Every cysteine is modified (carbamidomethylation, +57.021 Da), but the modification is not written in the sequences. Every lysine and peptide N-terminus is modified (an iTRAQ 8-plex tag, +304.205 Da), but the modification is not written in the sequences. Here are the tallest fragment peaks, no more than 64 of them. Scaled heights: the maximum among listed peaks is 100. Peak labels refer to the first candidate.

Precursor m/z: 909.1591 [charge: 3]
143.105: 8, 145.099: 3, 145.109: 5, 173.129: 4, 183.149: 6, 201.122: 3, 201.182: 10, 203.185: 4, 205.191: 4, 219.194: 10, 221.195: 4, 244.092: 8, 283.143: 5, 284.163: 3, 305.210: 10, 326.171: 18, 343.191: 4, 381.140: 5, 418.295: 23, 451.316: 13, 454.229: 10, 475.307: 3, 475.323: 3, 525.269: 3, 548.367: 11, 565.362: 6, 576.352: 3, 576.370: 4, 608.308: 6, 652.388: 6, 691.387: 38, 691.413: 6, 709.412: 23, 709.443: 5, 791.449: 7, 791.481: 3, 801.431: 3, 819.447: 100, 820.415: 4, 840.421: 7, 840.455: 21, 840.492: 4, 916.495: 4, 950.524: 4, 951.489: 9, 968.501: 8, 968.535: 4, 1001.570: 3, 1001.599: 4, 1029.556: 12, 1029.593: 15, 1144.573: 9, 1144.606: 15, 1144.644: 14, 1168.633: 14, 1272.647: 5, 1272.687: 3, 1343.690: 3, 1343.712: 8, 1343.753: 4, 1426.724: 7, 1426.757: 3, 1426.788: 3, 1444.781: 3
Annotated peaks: 451.316 (y1); 565.362 (y2); 652.388 (y3); 709.412 (y4); 840.455 (y5); 968.501 (y6); 1168.633 (y8); 418.295 (b1); 475.323 (b2); 576.370 (b3); 691.387 (b4); 819.447 (b5); 916.495 (b6); 1029.593 (b7); 1144.606 (b8); 1272.687 (b9); 1343.712 (b10); 1444.781 (b11); 691.413 (y4-H2O); 951.489 (y6-NH3); 840.421 (y13-NH3(2+)); 801.431 (b5-H2O); 1426.757 (b11-H2O); 548.367 (a3); 173.129 (int IS-CO); 201.122 (int IS); 244.092 (int DQ); 326.171 (int PLD); 454.229 (int DQPL); 525.269 (int PLDQA); 305.210 (intact tag)
Peptide call: LGTDQPLDQATISLQMGSNK
Conf.: confident, 99%
Elemental formula: C102[13C]14H197N31[15N]2O39S; Matched intensity: 70%; Bonds covered: 18 of 19; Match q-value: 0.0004; Protein match: Calponin (CNN1, A0ABI7ZW27); Organism: Felis catus; Precursor neutral mass: 2724.455 Da

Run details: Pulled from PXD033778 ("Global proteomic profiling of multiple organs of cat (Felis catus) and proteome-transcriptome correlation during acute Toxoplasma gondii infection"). The sample material stems from Felis catus. The sample: time: 7 days post-infection. Protease for the digest: trypsin. Run on TripleTOF 5600.